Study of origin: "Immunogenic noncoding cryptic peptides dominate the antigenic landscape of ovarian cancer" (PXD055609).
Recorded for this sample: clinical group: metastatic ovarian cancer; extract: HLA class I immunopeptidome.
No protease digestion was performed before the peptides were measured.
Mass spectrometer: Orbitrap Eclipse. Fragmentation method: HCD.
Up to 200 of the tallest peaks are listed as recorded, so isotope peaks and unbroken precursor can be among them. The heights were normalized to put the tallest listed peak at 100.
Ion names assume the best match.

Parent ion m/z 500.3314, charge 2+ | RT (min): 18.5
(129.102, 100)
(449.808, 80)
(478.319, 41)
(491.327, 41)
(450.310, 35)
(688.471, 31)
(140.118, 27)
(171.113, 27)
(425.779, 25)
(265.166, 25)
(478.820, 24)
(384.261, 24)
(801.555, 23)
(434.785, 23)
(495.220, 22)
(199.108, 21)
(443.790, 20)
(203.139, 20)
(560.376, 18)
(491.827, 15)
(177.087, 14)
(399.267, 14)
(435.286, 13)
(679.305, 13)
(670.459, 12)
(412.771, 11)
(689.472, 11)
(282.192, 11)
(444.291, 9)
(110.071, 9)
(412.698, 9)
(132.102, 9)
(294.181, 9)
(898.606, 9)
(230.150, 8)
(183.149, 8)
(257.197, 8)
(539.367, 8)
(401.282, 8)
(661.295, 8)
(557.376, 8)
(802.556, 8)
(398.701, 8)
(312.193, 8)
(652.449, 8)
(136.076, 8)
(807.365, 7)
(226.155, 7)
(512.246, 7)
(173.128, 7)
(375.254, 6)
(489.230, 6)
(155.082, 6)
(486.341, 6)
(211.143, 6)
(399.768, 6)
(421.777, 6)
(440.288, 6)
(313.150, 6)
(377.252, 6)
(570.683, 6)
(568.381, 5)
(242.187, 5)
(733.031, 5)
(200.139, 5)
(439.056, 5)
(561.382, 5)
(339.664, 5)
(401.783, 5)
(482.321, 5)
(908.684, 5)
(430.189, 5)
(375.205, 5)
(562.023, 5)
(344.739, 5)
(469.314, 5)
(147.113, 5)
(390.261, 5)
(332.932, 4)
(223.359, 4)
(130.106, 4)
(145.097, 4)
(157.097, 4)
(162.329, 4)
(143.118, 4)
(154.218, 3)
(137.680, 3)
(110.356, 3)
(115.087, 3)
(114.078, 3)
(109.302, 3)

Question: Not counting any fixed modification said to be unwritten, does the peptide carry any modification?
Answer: No, none to report.

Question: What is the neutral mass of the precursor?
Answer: 998.648 Da, the result of (m/z minus 1.00728) times 2.

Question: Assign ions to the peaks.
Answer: y(8)(2+) 449.808 | prec-H2O(2+) 491.327 | y(8)(2+) M+1 450.310 | y(6) 688.471 | a(2) 171.113 | b(8)-H2O(2+) 425.779 | y(7) 801.555 | b(8)(2+) 434.785 | b(2) 199.108 | y(2) 203.139 | y(5) 560.376 | prec-H2O(2+) M+1 491.827 | b(7)(2+) 399.267 | b(8)(2+) M+1 435.286 | y(6)-H2O 670.459 | y(6) M+1 689.472 | y(1) 132.102 | b(3)-H2O 294.181 | y(8) 898.606 | KT internal 230.150 | PL-CO internal 183.149 | KK internal 257.197 | y(7)(2+) 401.282 | y(7) M+1 802.556 | b(3) 312.193 | KKTK internal 486.341 | PL internal 211.143 | b(7)(2+) M+1 399.768 | b(4) 440.288 | b(5) 568.381 | LK internal 242.187 | KA internal 200.139 | y(5) M+1 561.382 | y(7)(2+) M+1 401.783 | y(6)(2+) 344.739 | b(7)-H2O(2+) 390.261

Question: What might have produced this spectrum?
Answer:
1) TPLKKTKAL, probability 99%

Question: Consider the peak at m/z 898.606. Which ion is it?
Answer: The peak at m/z 898.606 comes from y(8), that is, the last 8 residues (PLKKTKAL), charge 1+.